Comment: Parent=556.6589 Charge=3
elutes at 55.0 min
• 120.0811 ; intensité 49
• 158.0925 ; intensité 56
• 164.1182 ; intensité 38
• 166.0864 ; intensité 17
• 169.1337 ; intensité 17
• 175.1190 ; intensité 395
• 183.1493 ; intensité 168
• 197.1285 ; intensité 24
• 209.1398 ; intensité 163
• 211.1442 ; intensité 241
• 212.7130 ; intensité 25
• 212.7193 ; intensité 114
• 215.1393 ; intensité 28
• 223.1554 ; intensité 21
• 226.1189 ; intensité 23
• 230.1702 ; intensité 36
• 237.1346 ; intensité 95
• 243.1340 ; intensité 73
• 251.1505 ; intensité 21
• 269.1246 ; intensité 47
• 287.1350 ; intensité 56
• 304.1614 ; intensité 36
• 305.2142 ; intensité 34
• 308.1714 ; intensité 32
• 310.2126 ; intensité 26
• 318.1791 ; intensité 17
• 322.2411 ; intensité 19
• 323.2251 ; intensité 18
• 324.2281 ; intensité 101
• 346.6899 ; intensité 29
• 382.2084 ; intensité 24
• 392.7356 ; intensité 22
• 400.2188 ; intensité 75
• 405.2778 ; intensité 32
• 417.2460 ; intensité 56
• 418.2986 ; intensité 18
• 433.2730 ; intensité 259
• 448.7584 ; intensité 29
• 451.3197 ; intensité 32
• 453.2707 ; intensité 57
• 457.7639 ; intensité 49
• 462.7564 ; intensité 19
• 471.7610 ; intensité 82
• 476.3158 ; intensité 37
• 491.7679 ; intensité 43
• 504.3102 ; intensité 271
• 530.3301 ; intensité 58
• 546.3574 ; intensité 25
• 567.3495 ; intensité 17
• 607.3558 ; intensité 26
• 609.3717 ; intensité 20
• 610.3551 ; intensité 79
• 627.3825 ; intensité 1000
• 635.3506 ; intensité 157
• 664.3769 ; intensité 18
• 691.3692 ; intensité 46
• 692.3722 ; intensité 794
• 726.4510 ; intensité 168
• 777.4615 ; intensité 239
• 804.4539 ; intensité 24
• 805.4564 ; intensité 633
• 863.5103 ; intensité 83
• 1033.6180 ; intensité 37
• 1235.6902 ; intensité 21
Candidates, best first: {"[TMTpro]-QAMGLHVPIIER": 0.99}
PTMs: a TMTpro tag on the N-terminus; Chemical formula: C68[13C]7H127N19[15N]2O19S; Mass error: +2.1 ppm; Explained intensity: 88%; Observed mass: 1666.955 Da; Order not fixed by the main ion series: none
Assigned peaks:
| m/z | ion |
|---|---|
| 158.0925 | y1-NH3 |
| 169.1337 | int. VP-CO |
| 175.1190 | y1 |
| 183.1493 | int. PI-CO |
| 197.1285 | int. VP |
| 209.1398 | int. HV-CO |
| 211.1442 | int. PI |
| 215.1393 | int. IE-CO |
| 223.1554 | int. LH-CO |
| 237.1346 | int. HV |
| 243.1340 | int. IE |
| 251.1505 | int. LH |
| 287.1350 | y2-NH3 |
| 304.1614 | y2 |
| 305.2142 | intact tag |
| 308.1714 | int. GLH |
| 310.2126 | int. VPI |
| 324.2281 | int. PII |
| 400.2188 | y3-NH3 |
| 405.2778 | a1 |
| 417.2460 | y3 |
| 433.2730 | b1 |
| 453.2707 | int. PIIE |
| 462.7564 | b6-H2O++ |
| 471.7610 | b6++ |
| 476.3158 | a2 |
| 504.3102 | b2 |
| 530.3301 | y4 |
| 607.3558 | a3 |
| 609.3717 | y5-H2O |
| 610.3551 | y5-NH3 |
| 627.3825 | y5 |
| 635.3506 | b3 |
| 664.3769 | a4 |
| 692.3722 | b4 |
| 726.4510 | y6 |
| 777.4615 | a5 |
| 805.4564 | b5 |
| 863.5103 | y7 |
| 1033.6180 | y9 |
| 1235.6902 | y11 |

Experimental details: The specimen is from Rattus norvegicus. Sample details: material: whole brain. Digestion enzyme: trypsin. The measurements used Orbitrap Fusion as the mass spectrometer and HCD for fragmentation.